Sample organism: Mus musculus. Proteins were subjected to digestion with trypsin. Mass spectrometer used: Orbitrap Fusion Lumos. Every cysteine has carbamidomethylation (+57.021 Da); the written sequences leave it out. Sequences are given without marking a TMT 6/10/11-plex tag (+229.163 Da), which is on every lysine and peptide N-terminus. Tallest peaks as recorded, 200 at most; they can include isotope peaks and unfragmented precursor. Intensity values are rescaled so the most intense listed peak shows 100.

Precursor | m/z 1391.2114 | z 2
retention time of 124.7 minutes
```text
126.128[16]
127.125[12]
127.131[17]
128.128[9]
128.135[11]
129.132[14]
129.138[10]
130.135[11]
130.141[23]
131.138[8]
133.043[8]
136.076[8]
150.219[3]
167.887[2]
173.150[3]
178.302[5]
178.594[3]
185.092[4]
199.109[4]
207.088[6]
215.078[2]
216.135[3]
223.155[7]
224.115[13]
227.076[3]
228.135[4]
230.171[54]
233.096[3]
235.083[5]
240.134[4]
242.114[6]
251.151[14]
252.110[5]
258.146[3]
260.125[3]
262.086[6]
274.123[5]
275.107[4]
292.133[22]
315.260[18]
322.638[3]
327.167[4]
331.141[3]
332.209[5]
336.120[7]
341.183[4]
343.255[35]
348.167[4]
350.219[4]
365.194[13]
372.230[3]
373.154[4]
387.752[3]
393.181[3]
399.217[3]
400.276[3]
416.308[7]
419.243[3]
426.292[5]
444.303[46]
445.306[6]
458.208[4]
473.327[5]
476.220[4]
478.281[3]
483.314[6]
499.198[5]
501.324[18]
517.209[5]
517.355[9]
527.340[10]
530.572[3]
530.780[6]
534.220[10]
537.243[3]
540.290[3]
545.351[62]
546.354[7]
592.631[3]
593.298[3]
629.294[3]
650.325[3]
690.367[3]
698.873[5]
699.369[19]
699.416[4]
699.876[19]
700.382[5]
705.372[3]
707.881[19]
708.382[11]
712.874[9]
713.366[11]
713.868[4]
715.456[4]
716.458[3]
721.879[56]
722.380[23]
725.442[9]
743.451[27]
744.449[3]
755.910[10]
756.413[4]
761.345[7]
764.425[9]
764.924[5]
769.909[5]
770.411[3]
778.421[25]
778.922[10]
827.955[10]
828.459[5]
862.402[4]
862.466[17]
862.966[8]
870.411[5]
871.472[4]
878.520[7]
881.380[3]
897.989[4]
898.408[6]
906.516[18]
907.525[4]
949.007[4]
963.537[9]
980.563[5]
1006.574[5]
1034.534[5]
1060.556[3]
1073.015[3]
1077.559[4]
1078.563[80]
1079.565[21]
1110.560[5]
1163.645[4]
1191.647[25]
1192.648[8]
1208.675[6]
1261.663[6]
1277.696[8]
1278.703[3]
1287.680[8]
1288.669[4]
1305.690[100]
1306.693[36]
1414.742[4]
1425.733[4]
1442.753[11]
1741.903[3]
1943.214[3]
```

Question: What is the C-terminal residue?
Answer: That is leucine or isoleucine (L/I).

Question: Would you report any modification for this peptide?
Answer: No modification to report.

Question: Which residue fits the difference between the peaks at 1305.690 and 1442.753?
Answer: The two peaks differ by 137.063; this matches histidine (H), residue mass 137.059.

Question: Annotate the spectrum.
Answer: 292.133 [y2], 393.181 [y3], 593.298 [y5], 650.325 [y6], 343.255 [b1], 444.303 [b2], 545.351 [b3], 743.451 [b5], 906.516 [b6], 963.537 [b7], 1078.563 [b8], 1191.647 [b9], 1305.690 [b10], 1442.753 [b11], 778.421 [b12^2+], 827.955 [b13^2+], 871.472 [b14^2+], 274.123 [y2-H2O], 476.220 [y4-H2O], 426.292 [b2-H2O], 527.340 [b3-H2O], 725.442 [b5-H2O], 1060.556 [b8-H2O], 1287.680 [b10-H2O], 1425.733 [b11-NH3], 769.909 [b12-NH3^2+], 862.466 [b14-H2O^2+], 897.989 [b15-H2O^2+], 949.007 [b16-NH3^2+], 315.260 [a1], 416.308 [a2], 517.355 [a3], 715.456 [a5], 878.520 [a6], 1163.645 [a9], 1277.696 [a10], 199.109 [int(TP)], 223.155 [int(HL-CO)], 224.115 [int(NH-CO)], 228.135 [int(LN)], 233.096 [int(TM)], 240.134 [int(VSA-H2O)], 242.114 [int(SAT-H2O)], 251.151 [int(HL)], 252.110 [int(NH)], 258.146 [int(VSA)], 260.125 [int(SAT)], 262.086 [int(TC)], 336.120 [int(YGD)], 350.219 [int(HLV)], 365.194 [int(LNH)], 478.281 [int(LNHL)], 534.220 [int(PTYGD)], 133.043 [imm C(cam)], 136.076 [imm Y], 230.171 [tag ion], 126.128 [reporter], 127.125 [reporter], 127.131 [reporter], 128.128 [reporter], 128.135 [reporter], 129.132 [reporter], 129.138 [reporter], 130.135 [reporter], 130.141 [reporter], 131.138 [reporter], 445.306 [b2 13C], 546.354 [b3 13C], 716.458 [a5 13C], 744.449 [b5 13C], 770.411 [b12-NH3^2+ 13C], 778.922 [b12^2+ 13C], 828.459 [b13^2+ 13C], 862.966 [b14-H2O^2+ 13C], 907.525 [b6 13C], 1079.565 [b8 13C], 1192.648 [b9 13C], 1278.703 [a10 13C], 1306.693 [b10 13C]

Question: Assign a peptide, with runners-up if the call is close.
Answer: LTTPTYGDLNHLVSATMSGVTTCL (99%)

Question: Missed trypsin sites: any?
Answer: No site was missed.